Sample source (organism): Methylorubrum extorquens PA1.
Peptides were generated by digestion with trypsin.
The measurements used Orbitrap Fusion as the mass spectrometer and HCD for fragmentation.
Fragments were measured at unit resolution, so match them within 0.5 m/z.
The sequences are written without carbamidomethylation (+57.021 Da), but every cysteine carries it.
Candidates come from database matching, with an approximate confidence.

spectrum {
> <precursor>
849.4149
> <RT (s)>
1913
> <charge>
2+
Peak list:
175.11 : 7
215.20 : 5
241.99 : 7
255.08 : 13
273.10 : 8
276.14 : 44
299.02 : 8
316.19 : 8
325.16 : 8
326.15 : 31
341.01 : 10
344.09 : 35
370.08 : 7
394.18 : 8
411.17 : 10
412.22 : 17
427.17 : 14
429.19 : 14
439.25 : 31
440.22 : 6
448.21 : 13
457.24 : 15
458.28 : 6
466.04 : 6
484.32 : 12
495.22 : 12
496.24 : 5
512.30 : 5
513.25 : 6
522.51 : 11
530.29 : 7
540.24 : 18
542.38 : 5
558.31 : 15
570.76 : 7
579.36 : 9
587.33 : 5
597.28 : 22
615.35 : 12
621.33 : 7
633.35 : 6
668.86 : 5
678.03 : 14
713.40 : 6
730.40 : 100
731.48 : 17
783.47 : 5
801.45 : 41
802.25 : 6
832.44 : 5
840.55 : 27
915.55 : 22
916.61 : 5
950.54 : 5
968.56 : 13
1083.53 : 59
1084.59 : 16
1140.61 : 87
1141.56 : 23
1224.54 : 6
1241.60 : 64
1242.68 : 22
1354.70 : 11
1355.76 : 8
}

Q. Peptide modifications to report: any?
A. No, nothing to report.

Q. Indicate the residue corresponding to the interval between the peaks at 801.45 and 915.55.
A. It works out to 114.10, which fits asparagine (N) (residue mass 114.04).

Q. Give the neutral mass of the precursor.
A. It comes to 1696.815 Da, via (m/z − 1.00728) × 2.

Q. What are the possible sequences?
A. SGAGALTGPANAPGQGDTR
Certainty: firm, 98%
Not ruled out: nothing close

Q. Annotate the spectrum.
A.
y1	175.11
b4-H2O	255.08
b4	273.10
y2	276.14
a5	316.19
b5-H2O	326.15
b5	344.09
a6	429.19
b6-H2O	439.25
y4	448.21
b6	457.24
a7	530.29
b7-H2O	540.24
y11++	542.38
b7	558.31
y12++	570.76
a8	587.33
b8-H2O	597.28
b8	615.35
y13++	621.33
y6	633.35
y14-H2O++	668.86
y14++	678.03
y7	730.40
y7 iso1	731.48
y8	801.45
precursor-H2O++	840.55
y9	915.55
y9 iso1	916.61
b12-H2O	950.54
b12	968.56
y11	1083.53
y11 iso1	1084.59
y12	1140.61
y12 iso1	1141.56
y13-NH3	1224.54
y13	1241.60
y13 iso1	1242.68
y14	1354.70
y14 iso1	1355.76

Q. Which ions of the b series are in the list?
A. b4, b5, b6, b7, b8 and b12.